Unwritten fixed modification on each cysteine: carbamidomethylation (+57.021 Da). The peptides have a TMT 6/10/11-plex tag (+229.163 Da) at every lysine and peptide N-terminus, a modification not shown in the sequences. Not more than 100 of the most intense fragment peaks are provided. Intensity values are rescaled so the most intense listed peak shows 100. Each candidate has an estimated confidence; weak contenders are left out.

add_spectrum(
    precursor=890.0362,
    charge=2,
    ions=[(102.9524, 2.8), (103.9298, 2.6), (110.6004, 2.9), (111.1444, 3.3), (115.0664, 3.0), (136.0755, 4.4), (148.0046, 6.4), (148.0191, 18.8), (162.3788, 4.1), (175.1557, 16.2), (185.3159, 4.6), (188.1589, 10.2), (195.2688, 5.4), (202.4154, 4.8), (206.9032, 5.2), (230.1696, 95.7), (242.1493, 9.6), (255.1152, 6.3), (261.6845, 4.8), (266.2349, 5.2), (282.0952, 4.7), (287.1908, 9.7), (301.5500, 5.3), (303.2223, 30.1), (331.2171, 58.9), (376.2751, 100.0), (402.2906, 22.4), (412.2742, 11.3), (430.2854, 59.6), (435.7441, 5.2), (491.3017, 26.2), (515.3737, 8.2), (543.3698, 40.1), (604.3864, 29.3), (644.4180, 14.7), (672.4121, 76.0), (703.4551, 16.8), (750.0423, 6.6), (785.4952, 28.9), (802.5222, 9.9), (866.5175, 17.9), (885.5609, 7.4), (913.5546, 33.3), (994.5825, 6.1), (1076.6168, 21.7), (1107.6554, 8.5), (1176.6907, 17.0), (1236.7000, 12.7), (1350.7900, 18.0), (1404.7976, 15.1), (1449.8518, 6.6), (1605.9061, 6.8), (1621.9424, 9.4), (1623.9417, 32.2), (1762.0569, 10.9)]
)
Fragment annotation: 376.2751 y1; 491.3017 y2; 604.3864 y3; 703.4551 y4; 866.5175 y5; 994.5825 y6; 1107.6554 y7; 1236.7000 y8; 331.2171 b1; 430.2854 b2; 543.3698 b3; 672.4121 b4; 785.4952 b5; 913.5546 b6; 1076.6168 b7; 412.2742 b2-H2O; 303.2223 a1; 402.2906 a2; 515.3737 a3; 644.4180 a4; 885.5609 a6; 242.1493 int LQ; 136.0755 imm. Y; 230.1696 tag ion
Call: TVLELQYVLDK
Confidence: 0.99
Modified residues: only the fixed ones
Chemical formula: C77[13C]8H141N15[15N]2O23
Theoretical neutral mass: 1778.0595 Da
Precursor mass error: -0.9 ppm
Explained intensity: 74%
From protein: Caprin-1 (Caprin1, Q60865)
Position in protein: 146-156
Observed mass: 1778.058 Da
Residues whose order the peaks leave open: none

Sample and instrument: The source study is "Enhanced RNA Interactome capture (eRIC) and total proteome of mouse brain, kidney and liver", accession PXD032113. This one is from Mus musculus. Sample conditions: strain: C57BL/6J; genotype: wild type. Proteolysis was carried out with trypsin. The instrument was Orbitrap Fusion Lumos.